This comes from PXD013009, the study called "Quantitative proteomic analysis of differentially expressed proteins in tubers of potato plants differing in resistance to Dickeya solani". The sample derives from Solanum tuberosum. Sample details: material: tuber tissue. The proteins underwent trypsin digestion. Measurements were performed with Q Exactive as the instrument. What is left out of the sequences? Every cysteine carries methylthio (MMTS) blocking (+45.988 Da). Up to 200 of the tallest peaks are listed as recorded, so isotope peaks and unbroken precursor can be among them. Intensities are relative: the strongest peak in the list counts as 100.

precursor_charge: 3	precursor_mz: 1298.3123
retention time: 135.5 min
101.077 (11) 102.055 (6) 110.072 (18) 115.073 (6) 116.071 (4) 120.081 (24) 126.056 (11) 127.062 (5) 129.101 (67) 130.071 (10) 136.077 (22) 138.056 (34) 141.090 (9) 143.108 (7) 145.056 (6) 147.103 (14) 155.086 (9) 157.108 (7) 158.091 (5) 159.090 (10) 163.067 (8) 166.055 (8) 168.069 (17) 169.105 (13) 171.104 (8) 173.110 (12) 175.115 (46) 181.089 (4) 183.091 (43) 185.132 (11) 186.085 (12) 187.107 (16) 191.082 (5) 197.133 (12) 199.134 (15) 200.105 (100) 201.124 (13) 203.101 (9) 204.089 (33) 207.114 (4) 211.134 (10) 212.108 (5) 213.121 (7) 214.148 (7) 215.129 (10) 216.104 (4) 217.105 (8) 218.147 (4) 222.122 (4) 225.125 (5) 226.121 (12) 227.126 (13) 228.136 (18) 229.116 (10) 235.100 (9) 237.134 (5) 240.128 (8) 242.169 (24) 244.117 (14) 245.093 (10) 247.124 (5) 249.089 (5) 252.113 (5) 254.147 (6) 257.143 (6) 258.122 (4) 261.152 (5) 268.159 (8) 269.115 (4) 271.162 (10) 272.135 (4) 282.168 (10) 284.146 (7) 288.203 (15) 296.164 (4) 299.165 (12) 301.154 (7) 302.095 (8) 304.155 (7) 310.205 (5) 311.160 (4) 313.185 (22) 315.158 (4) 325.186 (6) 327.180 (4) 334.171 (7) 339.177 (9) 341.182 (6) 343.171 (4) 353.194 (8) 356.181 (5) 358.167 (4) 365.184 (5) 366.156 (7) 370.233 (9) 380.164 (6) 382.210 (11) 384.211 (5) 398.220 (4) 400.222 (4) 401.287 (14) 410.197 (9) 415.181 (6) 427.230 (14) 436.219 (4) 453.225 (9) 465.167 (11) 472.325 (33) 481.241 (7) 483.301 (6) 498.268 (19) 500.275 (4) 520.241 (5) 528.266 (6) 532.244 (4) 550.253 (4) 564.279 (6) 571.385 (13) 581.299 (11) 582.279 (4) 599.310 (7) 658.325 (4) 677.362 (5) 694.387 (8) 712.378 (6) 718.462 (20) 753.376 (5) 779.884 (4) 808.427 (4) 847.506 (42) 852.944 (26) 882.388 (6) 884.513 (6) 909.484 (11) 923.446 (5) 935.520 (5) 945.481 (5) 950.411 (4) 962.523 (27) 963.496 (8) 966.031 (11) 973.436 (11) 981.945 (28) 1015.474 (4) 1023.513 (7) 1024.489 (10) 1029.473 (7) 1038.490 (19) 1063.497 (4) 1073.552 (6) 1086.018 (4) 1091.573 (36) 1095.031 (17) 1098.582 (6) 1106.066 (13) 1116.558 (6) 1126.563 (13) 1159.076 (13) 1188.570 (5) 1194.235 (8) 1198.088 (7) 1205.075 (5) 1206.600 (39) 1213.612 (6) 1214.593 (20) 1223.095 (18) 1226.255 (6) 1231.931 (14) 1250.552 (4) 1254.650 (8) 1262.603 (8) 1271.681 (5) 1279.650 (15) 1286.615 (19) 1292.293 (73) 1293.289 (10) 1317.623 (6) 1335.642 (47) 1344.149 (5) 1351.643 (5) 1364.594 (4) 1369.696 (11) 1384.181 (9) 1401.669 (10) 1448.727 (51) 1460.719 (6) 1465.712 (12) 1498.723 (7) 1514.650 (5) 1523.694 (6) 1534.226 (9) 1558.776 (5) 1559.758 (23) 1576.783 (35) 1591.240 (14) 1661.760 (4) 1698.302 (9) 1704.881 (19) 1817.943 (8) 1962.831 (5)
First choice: AQLNATLNHYKDEYGEDILKQLEDEDEFVALLR, 0.99
Modifications: none | Chemical formula: C172H266N44O59 | Calculated monoisotopic mass: 3891.9167 Da | Share of listed intensity explained: 52% | Cleavages seen: 28 of 32 | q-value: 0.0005 | Precursor neutral mass: 3891.915 Da | Order taken from the database: A1-Q2, G15-D17, L32-R33
Marked peaks:
imm. E: 102.055
imm. H: 110.072
imm. F: 120.081
imm. Y: 136.077
y1-H2O: 157.108
y1-NH3: 158.091
b2: 200.105
DI-CO internal: 201.124
LN internal: 228.136
DI internal: 229.116
y2: 288.203
b3-NH3: 296.164
b3: 313.185
LNAT internal: 400.222
y3: 401.287
b4-NH3: 410.197
GEDI internal: 415.181
b4: 427.230
y4: 472.325
b5-NH3: 481.241
b5: 498.268
y5: 571.385
b6-H2O: 581.299
b6-NH3: 582.279
b6: 599.310
b7-H2O: 694.387
y6: 718.462
y13-H2O++: 779.884
b8-H2O: 808.427
y7: 847.506
y14++: 852.944
y15++: 909.484
b9-H2O: 945.481
y8: 962.523
b9: 963.496
y16++: 966.031
b17-NH3++: 973.436
b17++: 981.945
b18-H2O++: 1029.473
b18++: 1038.490
y9-H2O: 1073.552
b19-H2O++: 1086.018
y9: 1091.573
b19++: 1095.031
y19++: 1116.558
b10: 1126.563
b20++: 1159.076
y10-H2O: 1188.570
y20++: 1198.088
y10: 1206.600
b21-NH3++: 1214.593
b21++: 1223.095
b11: 1254.650
y21++: 1262.603
b22++: 1279.650
precursor-H2O+++: 1292.293
y11-H2O: 1317.623
y11: 1335.642
b23++: 1344.149
b12: 1369.696
y23++: 1384.181
b24++: 1401.669
y12: 1448.727
y24++: 1465.712
b13: 1498.723
b26++: 1523.694
y25++: 1534.226
y13-H2O: 1558.776
y13-NH3: 1559.758
y13: 1576.783
y26++: 1591.240
b14: 1661.760
y14: 1704.881
y15: 1817.943